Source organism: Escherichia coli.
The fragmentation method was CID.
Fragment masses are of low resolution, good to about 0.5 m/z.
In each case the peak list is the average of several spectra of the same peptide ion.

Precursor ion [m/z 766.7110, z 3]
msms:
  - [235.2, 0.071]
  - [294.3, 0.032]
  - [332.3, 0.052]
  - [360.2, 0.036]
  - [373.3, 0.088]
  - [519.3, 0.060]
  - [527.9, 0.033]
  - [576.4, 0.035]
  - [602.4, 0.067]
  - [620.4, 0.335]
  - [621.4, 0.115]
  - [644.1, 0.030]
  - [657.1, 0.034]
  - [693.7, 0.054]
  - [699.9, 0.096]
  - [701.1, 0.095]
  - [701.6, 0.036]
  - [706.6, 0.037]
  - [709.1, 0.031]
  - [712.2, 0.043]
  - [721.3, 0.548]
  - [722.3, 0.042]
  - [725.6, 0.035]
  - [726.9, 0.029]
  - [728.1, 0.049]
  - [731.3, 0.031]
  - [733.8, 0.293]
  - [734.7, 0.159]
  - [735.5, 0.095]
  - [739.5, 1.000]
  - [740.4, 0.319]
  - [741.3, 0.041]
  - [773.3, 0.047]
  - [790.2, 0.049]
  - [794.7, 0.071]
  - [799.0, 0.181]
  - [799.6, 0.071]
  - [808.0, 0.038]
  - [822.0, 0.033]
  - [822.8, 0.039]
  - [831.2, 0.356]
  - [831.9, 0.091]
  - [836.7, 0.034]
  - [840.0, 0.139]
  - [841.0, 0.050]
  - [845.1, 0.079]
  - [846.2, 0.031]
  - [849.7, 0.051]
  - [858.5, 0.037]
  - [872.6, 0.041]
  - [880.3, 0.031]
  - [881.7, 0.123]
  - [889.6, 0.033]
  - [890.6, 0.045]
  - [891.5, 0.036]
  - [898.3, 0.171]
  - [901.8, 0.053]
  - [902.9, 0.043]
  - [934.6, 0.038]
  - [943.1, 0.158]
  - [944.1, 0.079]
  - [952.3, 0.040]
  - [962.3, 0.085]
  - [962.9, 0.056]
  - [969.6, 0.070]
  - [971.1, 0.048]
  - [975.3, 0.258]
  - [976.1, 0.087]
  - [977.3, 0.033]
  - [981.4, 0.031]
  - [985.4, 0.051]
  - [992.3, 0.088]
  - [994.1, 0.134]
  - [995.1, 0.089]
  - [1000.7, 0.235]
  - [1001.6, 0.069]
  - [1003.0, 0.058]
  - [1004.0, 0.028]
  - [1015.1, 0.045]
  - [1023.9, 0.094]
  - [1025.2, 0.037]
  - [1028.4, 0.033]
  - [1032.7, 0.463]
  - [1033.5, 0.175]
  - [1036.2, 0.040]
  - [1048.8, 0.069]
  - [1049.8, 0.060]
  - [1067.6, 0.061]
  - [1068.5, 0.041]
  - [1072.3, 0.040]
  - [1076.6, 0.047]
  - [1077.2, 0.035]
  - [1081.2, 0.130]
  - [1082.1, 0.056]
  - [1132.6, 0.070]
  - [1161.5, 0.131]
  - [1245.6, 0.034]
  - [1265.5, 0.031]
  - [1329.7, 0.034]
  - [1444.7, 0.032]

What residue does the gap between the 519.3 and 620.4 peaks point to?
The gap equals 101.1 and corresponds to threonine (T), which has a residue mass of 101.0.

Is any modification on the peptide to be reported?
Yes, the peptide is modified: oxidation on M4.

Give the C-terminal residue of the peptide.
Lysine, K.

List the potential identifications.
HPDM[Oxidation]LTSVRPNGLEDTPQFK
How sure: 0.99

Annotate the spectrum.
235.2 -> b2, 294.3 -> y2, 519.3 -> y4, 602.4 -> y5-H2O, 620.4 -> y5, 621.4 -> y5 isotope, 701.6 -> y12++, 721.3 -> y19+++, 831.2 -> b15-H2O++, 840.0 -> b15++, 845.1 -> y15++, 881.7 -> b16-H2O++, 890.6 -> b16++, 975.3 -> y17++, 994.1 -> b18-H2O++, 1003.0 -> b18++, 1023.9 -> y18-H2O++ or y18-NH3++, 1032.7 -> y18++, 1076.6 -> b19++, 1081.2 -> y19++, 1245.6 -> y11